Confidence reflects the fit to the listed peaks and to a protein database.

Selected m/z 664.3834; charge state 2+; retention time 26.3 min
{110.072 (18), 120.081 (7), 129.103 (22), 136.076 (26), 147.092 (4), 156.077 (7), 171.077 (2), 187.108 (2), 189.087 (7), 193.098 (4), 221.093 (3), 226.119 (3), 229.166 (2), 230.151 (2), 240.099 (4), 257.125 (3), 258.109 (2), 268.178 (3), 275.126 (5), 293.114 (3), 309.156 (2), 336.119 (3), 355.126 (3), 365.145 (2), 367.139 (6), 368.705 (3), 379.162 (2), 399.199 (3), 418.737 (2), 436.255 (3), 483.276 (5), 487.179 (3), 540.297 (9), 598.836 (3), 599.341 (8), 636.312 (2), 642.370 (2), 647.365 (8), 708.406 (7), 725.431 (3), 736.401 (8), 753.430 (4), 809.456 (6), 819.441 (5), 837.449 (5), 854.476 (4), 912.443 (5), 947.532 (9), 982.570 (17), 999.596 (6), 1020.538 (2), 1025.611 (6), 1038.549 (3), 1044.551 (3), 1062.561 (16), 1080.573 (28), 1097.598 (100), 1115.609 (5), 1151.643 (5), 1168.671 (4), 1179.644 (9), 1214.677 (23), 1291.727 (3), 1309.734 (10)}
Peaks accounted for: 753.430 b(6) | 854.476 b(7) | 982.570 b(8) | 1097.598 b(9) | 598.836 b(10)++ | 599.341 b(5)-NH3 | 736.401 b(6)-NH3 | 368.705 b(6)-NH3++ | 837.449 b(7)-NH3 | 418.737 b(7)-H2O++ | 483.276 b(8)-NH3++ | 1080.573 b(9)-NH3 | 540.297 b(9)-H2O++ | 1179.644 b(10)-NH3 | 725.431 a(6) | 230.151 internal TK | 110.072 immonium H | 120.081 immonium F
Suggested sequence: RRFVGHTKDVL
ID confidence: 99%
Mass error: +0.1 ppm; Cleavages seen: 5 of 10; Protein match: Small ribosomal subunit protein RACK1 (RACK1, P63244); Residues: 99-109; Organism: Homo sapiens; Order not shown by the fragments: R1-H6

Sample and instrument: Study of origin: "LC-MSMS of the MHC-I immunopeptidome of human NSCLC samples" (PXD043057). This sample is of Homo sapiens origin. No protease step here; the peptides were measured undigested. The peptides were measured on orbitrap.